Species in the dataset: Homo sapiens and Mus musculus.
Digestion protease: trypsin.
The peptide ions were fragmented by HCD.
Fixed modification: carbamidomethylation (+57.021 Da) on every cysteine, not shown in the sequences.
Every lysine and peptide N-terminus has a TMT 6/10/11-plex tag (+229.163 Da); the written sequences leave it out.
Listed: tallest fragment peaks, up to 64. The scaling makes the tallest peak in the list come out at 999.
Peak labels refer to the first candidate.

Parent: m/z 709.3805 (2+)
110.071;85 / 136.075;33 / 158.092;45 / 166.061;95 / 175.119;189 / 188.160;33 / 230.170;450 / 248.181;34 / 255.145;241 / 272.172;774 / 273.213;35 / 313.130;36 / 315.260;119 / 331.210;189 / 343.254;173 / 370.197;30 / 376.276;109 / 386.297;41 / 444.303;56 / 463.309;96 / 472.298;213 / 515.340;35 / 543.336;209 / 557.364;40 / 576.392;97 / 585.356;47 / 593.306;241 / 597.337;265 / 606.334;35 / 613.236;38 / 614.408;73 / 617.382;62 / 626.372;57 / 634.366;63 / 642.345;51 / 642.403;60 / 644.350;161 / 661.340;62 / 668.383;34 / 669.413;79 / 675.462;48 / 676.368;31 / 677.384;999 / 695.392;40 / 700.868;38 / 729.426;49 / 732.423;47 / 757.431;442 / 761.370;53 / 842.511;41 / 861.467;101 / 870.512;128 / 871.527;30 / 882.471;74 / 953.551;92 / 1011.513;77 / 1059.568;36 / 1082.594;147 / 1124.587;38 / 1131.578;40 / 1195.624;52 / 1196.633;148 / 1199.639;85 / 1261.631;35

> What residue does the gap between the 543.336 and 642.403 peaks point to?
The spacing comes out at 99.067. That corresponds to valine (V), residue mass 99.068.

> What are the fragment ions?
y1 +R at 175.119; y2 +P at 272.172; y5 +LM[Oxidation]E at 661.340; b1 +L at 343.254; b2 +E at 472.298; b3 +A at 543.336; b4 +V at 642.403; b5 +D at 757.431; b6 +L at 870.512; y1-NH3 at 158.092; y2-NH3 at 255.145; y5-CH4SO at 597.337; y8-CH4SO at 882.471; y9-CH4SO at 1011.513; b7-CH4SO at 953.551; b8-CH4SO at 1082.594; a1 at 315.260; a2 at 444.303; a3 at 515.340; a4 at 614.408; parent-CH4SO++ at 677.384; parent-NH3++ at 700.868; cleaved tag at 230.170

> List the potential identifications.
LEAVDLM[Oxidation]EPR
Estimated confidence: 0.99

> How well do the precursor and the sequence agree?
Expected m/z 709.3816; deviation -1.5 ppm.

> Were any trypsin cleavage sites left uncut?
No, none.

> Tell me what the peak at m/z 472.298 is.
For m/z 472.298, the assignment is b2: the first 2 residues (LE), charge 1+.